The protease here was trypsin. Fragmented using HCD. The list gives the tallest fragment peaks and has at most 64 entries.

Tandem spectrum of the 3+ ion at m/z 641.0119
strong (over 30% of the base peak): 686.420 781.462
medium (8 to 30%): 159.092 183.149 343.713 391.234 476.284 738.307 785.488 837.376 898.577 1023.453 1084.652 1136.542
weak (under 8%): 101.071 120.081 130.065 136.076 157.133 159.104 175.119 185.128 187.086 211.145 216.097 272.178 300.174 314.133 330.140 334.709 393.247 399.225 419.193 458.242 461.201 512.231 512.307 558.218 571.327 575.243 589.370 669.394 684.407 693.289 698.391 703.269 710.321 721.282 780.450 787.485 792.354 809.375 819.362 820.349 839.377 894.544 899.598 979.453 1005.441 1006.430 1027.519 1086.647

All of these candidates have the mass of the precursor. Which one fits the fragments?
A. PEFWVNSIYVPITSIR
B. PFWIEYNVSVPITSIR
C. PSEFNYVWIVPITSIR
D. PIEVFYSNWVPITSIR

Selected: C, PSEFNYVWIVPITSIR. Per candidate, the matched b and y ions number 8 for A, 8 for B, 16 for C and 9 for D.

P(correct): 0.99
Annotated peaks: imm(F) (120.081), imm(Y) (136.076), imm(W) (159.092), y1 (175.119), internal PI-CO (183.149), internal PI (211.145), b3 (314.133), y6-H2O++ (334.709), y6++ (343.713), y7++ (393.247), internal PITS (399.225), b4 (461.201), y4 (476.284), internal PITSI (512.307), b5-NH3 (558.218), b5 (575.243), y5 (589.370), y6-NH3 (669.394), y6 (686.420), b6-NH3 (721.282), b6 (738.307), y7 (785.488), b7-H2O (819.362), b7-NH3 (820.349), b7 (837.376), y8 (898.577), b8-H2O (1005.441), b8-NH3 (1006.430), b8 (1023.453), y9 (1084.652), b9 (1136.542)